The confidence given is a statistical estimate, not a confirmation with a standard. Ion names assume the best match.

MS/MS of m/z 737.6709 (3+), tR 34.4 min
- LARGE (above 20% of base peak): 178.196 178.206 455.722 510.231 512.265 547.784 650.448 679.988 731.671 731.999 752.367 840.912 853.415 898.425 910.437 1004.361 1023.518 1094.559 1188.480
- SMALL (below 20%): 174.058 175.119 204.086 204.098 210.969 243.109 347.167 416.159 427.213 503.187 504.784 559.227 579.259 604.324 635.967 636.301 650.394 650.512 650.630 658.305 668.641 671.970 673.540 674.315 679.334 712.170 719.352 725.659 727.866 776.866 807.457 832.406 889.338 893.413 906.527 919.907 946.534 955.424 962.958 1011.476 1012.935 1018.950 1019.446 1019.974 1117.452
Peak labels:
175.119	y(1)
347.167	y(3)
510.231	y(4)
752.367	y(6)
853.415	y(7)
427.213	y(7)(2+)
910.437	y(8)
455.722	y(8)(2+)
1023.518	y(9)
512.265	y(9)(2+)
1094.559	y(10)
547.784	y(10)(2+)
604.324	y(11)(2+)
719.352	y(13)(2+)
776.866	y(14)(2+)
840.912	y(15)(2+)
898.425	y(16)(2+)
679.988	y(18)(3+)
174.058	b(1)
416.159	b(3)
889.338	b(7)
1004.361	b(8)
1117.452	b(9)
559.227	b(9)(2+)
1188.480	b(10)
1018.950	b(18)(2+)
893.413	y(8)-NH3
832.406	y(15)-NH3(2+)
731.671	p-H2O(3+)
731.999	p-NH3(3+)
243.109	int NQ
1019.446	b(18)(2+) 13C
Assignment: [Acetyl]-MNQDKDDDIALGTNKYGDR [0.99]
Elemental formula: C90H143N27O36S | Calculated monoisotopic mass: 2209.9910 Da | Backbone bonds with an ion: 15 of 18 | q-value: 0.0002 | Observed mass: 2209.991 Da | Stretches of unproven order: N2-Q3, N14-K15, G17-D18

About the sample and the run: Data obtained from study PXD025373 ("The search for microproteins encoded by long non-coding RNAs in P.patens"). Biological source: Physcomitrium patens. Experimental condition: material: gametophore; extract: endogenous peptides. These peptides were analyzed without prior protease digestion. The instrument in this experiment was Q Exactive HF; ions were fragmented by HCD.